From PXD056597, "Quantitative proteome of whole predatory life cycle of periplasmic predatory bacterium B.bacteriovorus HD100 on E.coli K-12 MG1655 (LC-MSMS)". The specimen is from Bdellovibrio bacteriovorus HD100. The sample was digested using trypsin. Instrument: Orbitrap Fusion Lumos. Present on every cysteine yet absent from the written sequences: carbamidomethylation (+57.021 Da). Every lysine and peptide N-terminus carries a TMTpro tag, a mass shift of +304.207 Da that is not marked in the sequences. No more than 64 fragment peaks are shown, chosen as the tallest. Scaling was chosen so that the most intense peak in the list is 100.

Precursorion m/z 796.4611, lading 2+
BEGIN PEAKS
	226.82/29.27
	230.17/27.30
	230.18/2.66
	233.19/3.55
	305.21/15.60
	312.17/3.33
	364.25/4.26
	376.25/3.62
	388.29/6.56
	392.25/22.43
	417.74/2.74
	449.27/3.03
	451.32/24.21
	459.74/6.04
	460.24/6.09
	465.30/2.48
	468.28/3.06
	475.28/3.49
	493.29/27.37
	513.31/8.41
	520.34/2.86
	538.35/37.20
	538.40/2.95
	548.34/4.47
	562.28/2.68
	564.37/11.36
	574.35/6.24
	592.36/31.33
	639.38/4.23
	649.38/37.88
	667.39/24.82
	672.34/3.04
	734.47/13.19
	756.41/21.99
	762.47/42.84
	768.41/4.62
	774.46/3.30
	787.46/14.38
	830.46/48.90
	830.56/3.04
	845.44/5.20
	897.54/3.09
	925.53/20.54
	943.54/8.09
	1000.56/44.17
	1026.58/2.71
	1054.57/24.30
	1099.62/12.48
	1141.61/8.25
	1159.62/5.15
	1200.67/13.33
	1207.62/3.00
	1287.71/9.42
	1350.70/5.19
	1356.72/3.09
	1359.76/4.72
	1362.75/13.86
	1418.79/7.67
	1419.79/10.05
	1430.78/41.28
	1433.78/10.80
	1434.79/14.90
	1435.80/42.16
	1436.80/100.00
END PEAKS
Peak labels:
- 451.32: y1
- 538.35: y2
- 667.39: y3
- 830.46: y4
- 943.54: y5
- 1000.56: y6
- 1099.62: y7
- 1200.67: y8
- 392.25: b1
- 493.29: b2
- 592.36: b3
- 649.38: b4
- 762.47: b5
- 925.53: b6
- 1054.57: b7
- 1141.61: b8
- 520.34: y2-H2O
- 475.28: b2-H2O
- 574.35: b3-H2O
- 364.25: a1
- 465.30: a2
- 564.37: a3
- 734.47: a5
- 1026.58: a7
- 787.46: prec-H2O 2+
- 305.21: whole tag
Putative peptide: STVGIYESK, probability 0.99
Theoretical neutral mass: 1590.9114 Da | Mass error: -2.4 ppm | Cleavages seen: 8 of 8 | Taxon: Bdellovibrio bacteriovorus | Precursor neutral mass: 1590.908 Da